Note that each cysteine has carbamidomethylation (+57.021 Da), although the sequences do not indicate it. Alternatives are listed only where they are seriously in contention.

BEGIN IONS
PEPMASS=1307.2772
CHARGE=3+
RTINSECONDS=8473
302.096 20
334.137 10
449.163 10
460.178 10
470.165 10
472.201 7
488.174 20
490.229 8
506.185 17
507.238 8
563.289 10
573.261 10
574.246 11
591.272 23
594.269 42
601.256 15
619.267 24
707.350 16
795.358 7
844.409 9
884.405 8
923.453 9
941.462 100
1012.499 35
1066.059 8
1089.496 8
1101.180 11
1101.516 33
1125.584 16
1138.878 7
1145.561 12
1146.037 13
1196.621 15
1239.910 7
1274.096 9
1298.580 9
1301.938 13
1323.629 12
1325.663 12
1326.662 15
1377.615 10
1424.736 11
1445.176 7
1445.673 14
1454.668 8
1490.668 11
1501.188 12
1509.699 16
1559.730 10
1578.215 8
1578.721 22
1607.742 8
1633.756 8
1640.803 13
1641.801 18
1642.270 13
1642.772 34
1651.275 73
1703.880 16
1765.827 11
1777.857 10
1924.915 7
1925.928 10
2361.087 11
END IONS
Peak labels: 507.24 [y5], 594.27 [y6], 707.35 [y7], 844.41 [y8], 941.46 [y9], 1012.50 [y10], 1125.58 [y11], 563.29 [y11 2+], 1196.62 [y12], 1325.66 [y13], 1424.74 [y14], 1640.80 [y16], 1777.86 [y17], 1924.92 [y18], 1274.10 [y23 2+], 1323.63 [y24 2+], 1445.18 [y26 2+], 1509.70 [y27 2+], 1651.28 [y30 2+], 506.19 [b5], 619.27 [b6], 1454.67 [b26 2+], 923.45 [y9-H2O], 1501.19 [y27-NH3 2+], 1642.27 [y30-H2O 2+], 1642.77 [y30-NH3 2+], 488.17 [b5-H2O], 601.26 [b6-H2O], 884.41 [b9-H2O], 591.27 [a6], 302.10 [int. GED], 334.14 [int. FGE], 449.16 [int. FGED], 472.20 [int. VENE], 1326.66 [y13 isotope], 1445.67 [y26 2+ isotope], 1641.80 [y16 isotope], 1925.93 [y18 isotope]
Call: GFGEDLPSVENEVEEHNIFHSEVEALAPHISTSGDK
Probability: 98%
Chemical formula: C170H255N45O62
Calculated monoisotopic mass: 3918.8184 Da
Share of listed intensity explained: 71%
Backbone bonds with an ion: 19 of 35
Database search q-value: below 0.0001
Organism: Sparus aurata
Observed mass: 3918.810 Da
Order not fixed by the main ion series: G1-D5, P7-V9, N11-E12, E14-I18, S21-E22, T32-K36

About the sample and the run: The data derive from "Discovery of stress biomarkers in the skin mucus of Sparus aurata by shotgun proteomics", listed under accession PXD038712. The sample was sourced from Sparus aurata. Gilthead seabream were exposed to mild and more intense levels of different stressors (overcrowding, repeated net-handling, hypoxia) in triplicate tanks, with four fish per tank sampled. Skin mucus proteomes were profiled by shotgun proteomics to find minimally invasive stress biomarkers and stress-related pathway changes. Conditions of this sample: material: skin mucus; treatment: hypoxia. Proteins were cut into peptides with trypsin. For these measurements the instrument was Q Exactive.